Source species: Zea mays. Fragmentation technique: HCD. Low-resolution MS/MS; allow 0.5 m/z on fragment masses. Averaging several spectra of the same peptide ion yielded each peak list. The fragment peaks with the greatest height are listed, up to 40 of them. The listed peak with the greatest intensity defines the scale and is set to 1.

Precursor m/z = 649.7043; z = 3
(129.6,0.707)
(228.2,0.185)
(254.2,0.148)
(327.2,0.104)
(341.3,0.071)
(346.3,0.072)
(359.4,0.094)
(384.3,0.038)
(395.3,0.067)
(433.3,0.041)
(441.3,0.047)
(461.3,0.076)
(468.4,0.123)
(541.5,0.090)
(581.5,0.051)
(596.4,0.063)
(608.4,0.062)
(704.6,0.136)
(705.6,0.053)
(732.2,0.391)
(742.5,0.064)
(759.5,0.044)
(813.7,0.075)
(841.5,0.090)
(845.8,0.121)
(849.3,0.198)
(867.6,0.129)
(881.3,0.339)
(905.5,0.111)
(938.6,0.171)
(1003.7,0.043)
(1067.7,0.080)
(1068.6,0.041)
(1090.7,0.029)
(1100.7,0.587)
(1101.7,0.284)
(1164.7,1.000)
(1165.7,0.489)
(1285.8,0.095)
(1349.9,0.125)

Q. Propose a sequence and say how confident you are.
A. SVANIIGKPEAYVM(ox)VVLK (99%)

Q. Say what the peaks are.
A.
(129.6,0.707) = b3 2+
(228.2,0.185) = unknown
(254.2,0.148) = unknown
(327.2,0.104) = unknown
(341.3,0.071) = y3-H2O
(346.3,0.072) = unknown
(359.4,0.094) = y3
(384.3,0.038) = unknown
(395.3,0.067) = unknown
(433.3,0.041) = unknown
(441.3,0.047) = unknown
(461.3,0.076) = unknown
(468.4,0.123) = b5-NH3
(541.5,0.090) = unknown
(581.5,0.051) = b6-NH3
(596.4,0.063) = unknown
(608.4,0.062) = unknown
(704.6,0.136) = y6
(705.6,0.053) = y6 isotope
(732.2,0.391) = y13 2+
(742.5,0.064) = unknown
(759.5,0.044) = unknown
(813.7,0.075) = unknown
(841.5,0.090) = unknown
(845.8,0.121) = y15 2+
(849.3,0.198) = unknown
(867.6,0.129) = y7
(881.3,0.339) = y16 2+
(905.5,0.111) = unknown
(938.6,0.171) = y8
(1003.7,0.043) = unknown
(1067.7,0.080) = y9
(1068.6,0.041) = y9 isotope
(1090.7,0.029) = unknown
(1100.7,0.587) = unknown
(1101.7,0.284) = unknown
(1164.7,1.000) = y10
(1165.7,0.489) = y10 isotope
(1285.8,0.095) = unknown
(1349.9,0.125) = y12